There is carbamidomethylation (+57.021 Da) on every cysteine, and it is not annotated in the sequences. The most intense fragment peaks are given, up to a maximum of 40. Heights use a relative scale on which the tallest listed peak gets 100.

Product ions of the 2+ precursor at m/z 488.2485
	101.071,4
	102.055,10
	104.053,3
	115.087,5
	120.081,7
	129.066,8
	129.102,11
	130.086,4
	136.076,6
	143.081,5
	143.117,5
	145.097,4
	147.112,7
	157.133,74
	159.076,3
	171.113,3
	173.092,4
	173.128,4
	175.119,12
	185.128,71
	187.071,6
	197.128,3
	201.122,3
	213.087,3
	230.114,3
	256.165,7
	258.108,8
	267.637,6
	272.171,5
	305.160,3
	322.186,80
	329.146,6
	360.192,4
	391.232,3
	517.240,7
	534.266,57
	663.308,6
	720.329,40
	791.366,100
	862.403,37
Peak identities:
175.12,y1 +R
322.19,y2 +F
534.27,y4 +PD
267.64,y4²⁺
663.31,y5 +E
720.33,y6 +G
791.37,y7 +A
862.40,y8 +A
185.13,b2 +LA
256.17,b3 +A
305.16,y2-NH3
517.24,y4-NH3
157.13,a2
101.07,int(AG-CO)
115.09,int(AA-CO)
129.07,int(AG)
143.08,int(AA)
159.08,int(GE-CO)
187.07,int(GE)
213.09,int(PD)
258.11,int(AGE)
329.15,int(AAGE)
102.06,Imm-E
120.08,Imm-F
Suggested sequence: LAAGEPDFR - firm
Modifications: none
Theoretical neutral mass: 974.4821 Da
Mass error: +0.3 ppm
Explained intensity: 89%
Backbone bonds with an ion: 7 of 8
Observed mass: 974.482 Da
Order not shown by the fragments: P6-D7

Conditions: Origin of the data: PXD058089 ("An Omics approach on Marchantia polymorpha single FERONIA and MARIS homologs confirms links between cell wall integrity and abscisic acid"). The sample was obtained from Marchantia polymorpha. Sample conditions: run type: fraction series; material: thallus with rhizoids; pooled conditions: Tak-1, Tak-2, Mpfer-1, Mpmri-1; extract: strong cation exchange fractionation; fraction: SCX fraction 6. The protease here was trypsin. Peptides were fragmented with HCD and the spectra were recorded on Q Exactive Plus.